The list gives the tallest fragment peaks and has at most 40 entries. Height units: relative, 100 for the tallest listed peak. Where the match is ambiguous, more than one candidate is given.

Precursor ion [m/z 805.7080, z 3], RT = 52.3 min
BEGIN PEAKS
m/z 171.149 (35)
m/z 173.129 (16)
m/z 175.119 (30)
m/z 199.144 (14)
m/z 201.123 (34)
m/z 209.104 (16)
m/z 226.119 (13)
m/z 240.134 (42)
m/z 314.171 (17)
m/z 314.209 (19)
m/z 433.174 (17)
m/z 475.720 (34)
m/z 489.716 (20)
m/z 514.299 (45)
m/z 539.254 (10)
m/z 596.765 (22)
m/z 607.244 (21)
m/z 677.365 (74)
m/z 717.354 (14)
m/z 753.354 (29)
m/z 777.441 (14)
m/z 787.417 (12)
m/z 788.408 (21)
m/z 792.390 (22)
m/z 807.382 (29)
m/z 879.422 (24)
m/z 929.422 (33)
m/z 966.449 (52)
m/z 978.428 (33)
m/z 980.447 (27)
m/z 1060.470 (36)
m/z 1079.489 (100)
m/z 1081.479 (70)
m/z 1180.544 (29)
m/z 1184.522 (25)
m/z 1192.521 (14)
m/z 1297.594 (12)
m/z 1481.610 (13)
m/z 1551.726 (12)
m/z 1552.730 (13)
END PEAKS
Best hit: ASVPGEDAHSNGLVDSSDYPIER, probability 90%
Formula: C101H155N29O40
Calculated monoisotopic mass: 2414.0986 Da
Precursor error: +1.5 ppm
Intensity explained: 52%
Bonds covered: 10 of 22
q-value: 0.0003
Protein: GDNF-inducible zinc finger protein 1 (Gzf1, Q4VBD9)
Organism: Mus musculus
Measured neutral mass: 2414.102 Da
Annotation: 175.12 y1; 514.30 y4; 677.37 y5; 792.39 y6; 879.42 y7; 966.45 y8; 1081.48 y9; 1180.54 y10; 1551.73 y14; 1079.49 y20^2+; 929.42 y17-17^2+; 240.13 b3-18; 209.10 AH internal; 607.24 PGEDAH internal; 1552.73 y14 M+1

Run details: The sample is from Mus musculus. Sample details: material: nuclear extract; extract: GFP-trap immunoprecipitate. Protease used: trypsin. Acquisition: HCD on Q Exactive HF-X.